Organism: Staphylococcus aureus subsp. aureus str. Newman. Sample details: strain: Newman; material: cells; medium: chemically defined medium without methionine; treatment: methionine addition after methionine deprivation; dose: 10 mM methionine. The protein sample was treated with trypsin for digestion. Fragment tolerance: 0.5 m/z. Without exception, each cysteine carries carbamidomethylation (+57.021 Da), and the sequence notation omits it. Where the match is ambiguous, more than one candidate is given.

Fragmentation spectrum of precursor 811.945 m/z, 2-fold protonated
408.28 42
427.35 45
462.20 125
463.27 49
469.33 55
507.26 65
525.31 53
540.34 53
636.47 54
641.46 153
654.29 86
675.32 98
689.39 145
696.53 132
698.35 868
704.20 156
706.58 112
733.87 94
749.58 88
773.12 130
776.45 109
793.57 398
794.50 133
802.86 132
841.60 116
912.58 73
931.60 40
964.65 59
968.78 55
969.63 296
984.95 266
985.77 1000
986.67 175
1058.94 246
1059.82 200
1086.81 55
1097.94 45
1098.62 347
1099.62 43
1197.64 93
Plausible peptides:
  VGAPTVEGATVTATVNK(+8), 0.99
Modifications: a heavy SILAC label on K17; Formula: C63[13C]6H119N17[15N]2O25; Calculated mass: 1621.8766 Da; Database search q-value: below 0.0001; Protein match: Large ribosomal subunit protein bL21 (rplU, A6QHI9); Location: 48-64; Species: Staphylococcus aureus; Order not shown by the fragments: V1-G2, P4-T5, T10-V11, T14-K17
What each peak is:
mz,ion
469.33,y4+
540.34,y5+
641.46,y6+
841.60,y8+
912.58,y9+
969.63,y10+
1098.62,y11+
1197.64,y12+
698.35,y14++
733.87,y15++
525.31,b6+
654.29,b7+
689.39,y14-H2O++
408.28,b5-H2O+
507.26,b6-H2O+
636.47,b7-H2O+
964.65,b11-H2O+
802.86,precursor-H2O++
1099.62,y11+ isotope